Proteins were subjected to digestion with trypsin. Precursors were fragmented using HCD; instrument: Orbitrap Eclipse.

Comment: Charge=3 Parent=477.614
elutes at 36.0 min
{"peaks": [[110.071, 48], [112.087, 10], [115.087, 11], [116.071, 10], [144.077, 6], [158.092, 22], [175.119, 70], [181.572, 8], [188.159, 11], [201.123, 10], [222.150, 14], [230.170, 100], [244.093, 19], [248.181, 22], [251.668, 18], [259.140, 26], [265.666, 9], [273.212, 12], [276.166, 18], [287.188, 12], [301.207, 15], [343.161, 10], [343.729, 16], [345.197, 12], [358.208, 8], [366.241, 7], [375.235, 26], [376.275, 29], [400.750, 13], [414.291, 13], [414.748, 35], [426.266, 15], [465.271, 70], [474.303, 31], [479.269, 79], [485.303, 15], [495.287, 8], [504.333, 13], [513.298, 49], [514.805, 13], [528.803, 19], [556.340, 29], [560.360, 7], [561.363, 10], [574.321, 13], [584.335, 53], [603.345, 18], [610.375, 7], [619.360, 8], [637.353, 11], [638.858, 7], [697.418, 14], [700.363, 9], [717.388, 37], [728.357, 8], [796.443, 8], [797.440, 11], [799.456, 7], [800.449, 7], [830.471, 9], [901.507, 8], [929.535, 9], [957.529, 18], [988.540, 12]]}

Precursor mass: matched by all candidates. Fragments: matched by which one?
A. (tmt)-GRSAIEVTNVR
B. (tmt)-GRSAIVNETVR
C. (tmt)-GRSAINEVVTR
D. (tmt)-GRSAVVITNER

C; (tmt)-GRSAINEVVTR. The b and y ion matches total 8 for A, 10 for B, 16 for C and 7 for D.

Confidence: confident, 99%
Matched peaks:
m/z 175.12: y1+
m/z 276.17: y2+
m/z 375.24: y3+
m/z 474.30: y4+
m/z 603.35: y5+
m/z 717.39: y6+
m/z 830.47: y7+
m/z 901.51: y8+
m/z 988.54: y9+
m/z 287.19: b1+
m/z 222.15: b2++
m/z 265.67: b3++
m/z 414.75: b6++
m/z 957.53: b7+
m/z 479.27: b7++
m/z 528.80: b8++
m/z 158.09: y1-NH3+
m/z 259.14: y2-NH3+
m/z 358.21: y3-NH3+
m/z 700.36: y6-NH3+
m/z 426.27: b2-NH3+
m/z 513.30: b3-NH3+
m/z 584.34: b4-NH3+
m/z 697.42: b5-NH3+
m/z 929.54: a7+
m/z 201.12: internal-VT
m/z 244.09: internal-NE
m/z 343.16: internal-NEV
m/z 112.09: immonium R-NH3
m/z 230.17: intact tag